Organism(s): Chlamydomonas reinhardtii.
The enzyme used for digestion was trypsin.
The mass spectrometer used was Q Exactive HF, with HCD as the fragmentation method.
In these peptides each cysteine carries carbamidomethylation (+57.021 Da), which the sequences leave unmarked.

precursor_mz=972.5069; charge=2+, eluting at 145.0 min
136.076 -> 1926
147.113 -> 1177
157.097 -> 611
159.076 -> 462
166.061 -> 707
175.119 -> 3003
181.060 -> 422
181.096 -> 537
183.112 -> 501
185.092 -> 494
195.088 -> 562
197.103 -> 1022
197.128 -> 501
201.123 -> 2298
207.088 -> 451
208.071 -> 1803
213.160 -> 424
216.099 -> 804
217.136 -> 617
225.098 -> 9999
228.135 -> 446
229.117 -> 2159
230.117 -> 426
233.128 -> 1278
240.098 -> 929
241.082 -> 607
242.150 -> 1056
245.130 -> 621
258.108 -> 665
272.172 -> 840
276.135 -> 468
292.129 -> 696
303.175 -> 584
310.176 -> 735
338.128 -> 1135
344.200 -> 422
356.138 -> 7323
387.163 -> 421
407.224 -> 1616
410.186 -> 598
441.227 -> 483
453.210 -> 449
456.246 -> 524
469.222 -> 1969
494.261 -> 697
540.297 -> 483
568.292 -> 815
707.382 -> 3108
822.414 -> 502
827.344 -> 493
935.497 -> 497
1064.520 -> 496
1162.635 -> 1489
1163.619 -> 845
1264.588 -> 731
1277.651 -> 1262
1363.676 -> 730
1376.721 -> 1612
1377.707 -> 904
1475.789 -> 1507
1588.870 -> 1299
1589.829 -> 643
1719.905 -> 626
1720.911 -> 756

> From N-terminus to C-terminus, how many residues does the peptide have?
A total of 16 residues.

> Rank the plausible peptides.
SHMLVVDNLLDLQYQR (confidence 99%)

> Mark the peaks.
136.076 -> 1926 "immonium Y"
147.113 -> 1177 "n/a"
157.097 -> 611 "n/a"
159.076 -> 462 "n/a"
166.061 -> 707 "n/a"
175.119 -> 3003 "y1"
181.060 -> 422 "n/a"
181.096 -> 537 "n/a"
183.112 -> 501 "n/a"
185.092 -> 494 "n/a"
195.088 -> 562 "n/a"
197.103 -> 1022 "a2"
197.128 -> 501 "n/a"
201.123 -> 2298 "internal-LD-CO"
207.088 -> 451 "b2-H2O"
208.071 -> 1803 "n/a"
213.160 -> 424 "internal-LV"
216.099 -> 804 "n/a"
217.136 -> 617 "internal-ML-CO"
225.098 -> 9999 "b2"
228.135 -> 446 "internal-NL"
229.117 -> 2159 "internal-LD"
230.117 -> 426 "n/a"
233.128 -> 1278 "n/a"
240.098 -> 929 "n/a"
241.082 -> 607 "n/a"
242.150 -> 1056 "internal-LQ"
245.130 -> 621 "internal-ML"
258.108 -> 665 "n/a"
272.172 -> 840 "n/a"
276.135 -> 468 "n/a"
292.129 -> 696 "internal-QY"
303.175 -> 584 "y2"
310.176 -> 735 "n/a"
338.128 -> 1135 "b3-H2O"
344.200 -> 422 "internal-MLV"
356.138 -> 7323 "b3"
387.163 -> 421 "n/a"
407.224 -> 1616 "n/a"
410.186 -> 598 "n/a"
441.227 -> 483 "a4"
453.210 -> 449 "n/a"
456.246 -> 524 "internal-DNLL"
469.222 -> 1969 "b4"
494.261 -> 697 "n/a"
540.297 -> 483 "a5"
568.292 -> 815 "b5"
707.382 -> 3108 "y5"
822.414 -> 502 "y6"
827.344 -> 493 "n/a"
935.497 -> 497 "y7"
1064.520 -> 496 "n/a"
1162.635 -> 1489 "y9"
1163.619 -> 845 "n/a"
1264.588 -> 731 "n/a"
1277.651 -> 1262 "y10"
1363.676 -> 730 "n/a"
1376.721 -> 1612 "y11"
1377.707 -> 904 "n/a"
1475.789 -> 1507 "y12"
1588.870 -> 1299 "y13"
1589.829 -> 643 "n/a"
1719.905 -> 626 "y14"
1720.911 -> 756 "y14 iso1"